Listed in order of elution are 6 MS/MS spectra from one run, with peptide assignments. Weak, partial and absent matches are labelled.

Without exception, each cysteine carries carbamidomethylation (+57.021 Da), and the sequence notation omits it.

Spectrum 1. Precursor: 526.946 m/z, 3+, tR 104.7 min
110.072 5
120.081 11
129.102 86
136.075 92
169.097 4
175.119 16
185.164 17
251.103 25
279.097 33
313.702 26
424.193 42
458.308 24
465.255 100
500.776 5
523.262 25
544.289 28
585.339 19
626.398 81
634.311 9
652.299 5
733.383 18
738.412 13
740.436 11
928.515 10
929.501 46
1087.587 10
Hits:
1. YDLVSAPVVDKSER as its M+1 isotope (0.99)
Elemental formula: C69H112N18O24
Monoisotopic mass: 1576.8097 Da
Marked peaks:
| m/z | ion |
|---|---|
| 175.119 | y1 |
| 634.311 | y5 |
| 733.383 | y6 |
| 929.501 | y8 |
| 465.255 | y8++ |
| 500.776 | y9++ |
| 544.289 | y10++ |
| 279.097 | b2 |
| 251.103 | a2 |
| 169.097 | int(AP) |
| 136.075 | imm. Y |

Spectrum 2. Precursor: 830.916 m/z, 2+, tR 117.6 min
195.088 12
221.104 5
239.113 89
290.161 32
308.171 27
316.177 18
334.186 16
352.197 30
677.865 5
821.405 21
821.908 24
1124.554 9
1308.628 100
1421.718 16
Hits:
1. HTIPSPLSDTTSFEK as its M+1 isotope (0.60)
Marked peaks:
| m/z | ion |
|---|---|
| 1308.628 | y12 |
| 1421.718 | y13 |
| 239.113 | b2 |
| 352.197 | b3 |
| 221.104 | b2-H2O |
| 334.186 | b3-H2O |
| 821.405 | precursor-H2O++ |
| 821.908 | precursor-H2O++ M+1 |

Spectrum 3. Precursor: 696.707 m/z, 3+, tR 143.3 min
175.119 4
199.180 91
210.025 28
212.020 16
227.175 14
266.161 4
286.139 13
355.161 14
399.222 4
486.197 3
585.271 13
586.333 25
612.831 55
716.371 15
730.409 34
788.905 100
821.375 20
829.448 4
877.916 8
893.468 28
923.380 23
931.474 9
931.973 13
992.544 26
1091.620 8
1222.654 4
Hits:
1. LIN(deam)GIPAGEMVVYPAKGETK (0.90)
Elemental formula: C94H154N22O29S
Monoisotopic mass: 2087.0973 Da
Marked peaks:
| m/z | ion |
|---|---|
| 730.409 | y7 |
| 893.468 | y8 |
| 992.544 | y9 |
| 1091.620 | y10 |
| 1222.654 | y11 |
| 788.905 | y15++ |
| 931.474 | y18++ |
| 227.175 | b2 |
| 399.222 | b4 |
| 199.180 | a2 |
| 286.139 | int(IN(deam)G) |
| 355.161 | int(PAGE) |
| 585.271 | int(PAGEMV) |
| 931.973 | y18++ M+1 |

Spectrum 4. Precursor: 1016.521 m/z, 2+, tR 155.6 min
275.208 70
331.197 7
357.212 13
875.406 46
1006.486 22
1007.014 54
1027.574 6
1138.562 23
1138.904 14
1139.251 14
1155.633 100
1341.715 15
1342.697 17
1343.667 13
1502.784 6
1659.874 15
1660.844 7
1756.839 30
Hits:
1. KLDATCWPEQLANLDKK as its M+2 isotope (0.90)
Elemental formula: C89H144N24O28S
Monoisotopic mass: 2029.0303 Da
Marked peaks:
| m/z | ion |
|---|---|
| 275.208 | y2 |
| 1155.633 | y10 |
| 1341.715 | y11 |
| 357.212 | b3 |
| 875.406 | b7 |
| 1007.014 | precursor-NH3++ |

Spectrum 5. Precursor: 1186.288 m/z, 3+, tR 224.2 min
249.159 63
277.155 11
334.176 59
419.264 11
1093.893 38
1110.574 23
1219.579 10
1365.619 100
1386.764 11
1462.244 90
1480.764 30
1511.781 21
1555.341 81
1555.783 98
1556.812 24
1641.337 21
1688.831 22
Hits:
1. YIGISVGGEDEVLKDGATIHDTQSALVLEDLIGK as its M+1 isotope (0.30)
2. YIGISVGGEEDVLKDGATIHDTQSALVLEDLIGK as its M+1 isotope (0.30)
More than one sequence is compatible with the scan.
Marked peaks (first sequence):
| m/z | ion |
|---|---|
| 1462.244 | y28++ |
| 1511.781 | y29++ |
| 1093.893 | y32+++ |
| 277.155 | b2 |
| 334.176 | b3 |
| 1219.579 | b12 |
| 249.159 | a2 |

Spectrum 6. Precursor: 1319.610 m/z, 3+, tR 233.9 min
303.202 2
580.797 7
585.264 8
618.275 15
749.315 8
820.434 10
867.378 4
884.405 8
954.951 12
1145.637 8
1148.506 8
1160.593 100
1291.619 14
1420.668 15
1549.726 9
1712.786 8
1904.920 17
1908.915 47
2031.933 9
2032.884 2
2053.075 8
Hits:
1. NENGAVIDAP(ox)SDADSYIGLEPVYEEMPGWSESTLGVK as its M+1 isotope (0.90)
Elemental formula: C172H259N41O64S
Monoisotopic mass: 3954.7993 Da
Marked peaks:
| m/z | ion |
|---|---|
| 303.202 | y3 |
| 820.434 | y8 |
| 1160.593 | y11 |
| 580.797 | y11++ |
| 1291.619 | y12 |
| 1420.668 | y13 |
| 1549.726 | y14 |
| 1712.786 | y15 |
| 1908.915 | y17 |
| 954.951 | y17++ |
| 585.264 | b6 |
| 884.405 | b9 |
| 867.378 | b9-NH3 |
| 618.275 | int(PVYEE) |
| 749.315 | int(PVYEEM) |

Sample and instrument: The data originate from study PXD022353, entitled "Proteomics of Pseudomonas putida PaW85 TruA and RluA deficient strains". The analysed material came from Pseudomonas putida KT2440. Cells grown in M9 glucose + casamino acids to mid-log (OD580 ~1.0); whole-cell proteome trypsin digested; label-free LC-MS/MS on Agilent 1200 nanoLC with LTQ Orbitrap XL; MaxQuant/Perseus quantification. Conditions of this sample: strain: PaW85 (KT2440 isogenic); material: whole cells; genotype: rluA deletion; medium: M9 glucose + casamino acids; time: mid-log phase. The protein sample was treated with trypsin for digestion. Instrument: LTQ Orbitrap XL.